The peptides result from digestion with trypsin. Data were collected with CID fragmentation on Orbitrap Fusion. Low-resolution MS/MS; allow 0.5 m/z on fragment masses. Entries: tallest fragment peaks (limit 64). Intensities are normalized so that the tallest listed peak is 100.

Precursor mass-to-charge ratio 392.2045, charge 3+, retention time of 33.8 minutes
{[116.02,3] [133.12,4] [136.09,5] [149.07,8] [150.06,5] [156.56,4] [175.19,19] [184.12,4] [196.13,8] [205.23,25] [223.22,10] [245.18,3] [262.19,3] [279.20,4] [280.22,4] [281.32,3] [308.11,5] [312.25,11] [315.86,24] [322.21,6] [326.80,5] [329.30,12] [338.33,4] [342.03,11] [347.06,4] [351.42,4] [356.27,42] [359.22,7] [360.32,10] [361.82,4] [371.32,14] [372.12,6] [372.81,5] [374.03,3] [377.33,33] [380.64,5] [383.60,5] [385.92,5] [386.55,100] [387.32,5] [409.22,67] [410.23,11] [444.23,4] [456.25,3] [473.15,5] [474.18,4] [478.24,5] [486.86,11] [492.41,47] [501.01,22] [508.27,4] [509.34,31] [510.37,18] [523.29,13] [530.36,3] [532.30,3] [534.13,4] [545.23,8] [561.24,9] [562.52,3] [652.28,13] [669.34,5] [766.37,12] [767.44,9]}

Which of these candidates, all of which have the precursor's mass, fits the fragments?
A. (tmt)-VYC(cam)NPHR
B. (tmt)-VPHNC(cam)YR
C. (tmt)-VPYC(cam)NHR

A, that is, (tmt)-VYC(cam)NPHR.

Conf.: 0.99
Annotation: parent-H2O³⁺ at 386.55 | y3 at 409.22 | b2 at 492.41 | y3²⁺ at 205.23 | b6²⁺ at 501.01 | y1 at 175.19 | y4 at 523.29 | b3 at 652.28 | b4 at 766.37 | b1 at 329.30 | y2 at 312.25 | y5²⁺ at 342.03 | y3 isotope at 410.23 | immonium Y at 136.09 | y4²⁺ at 262.19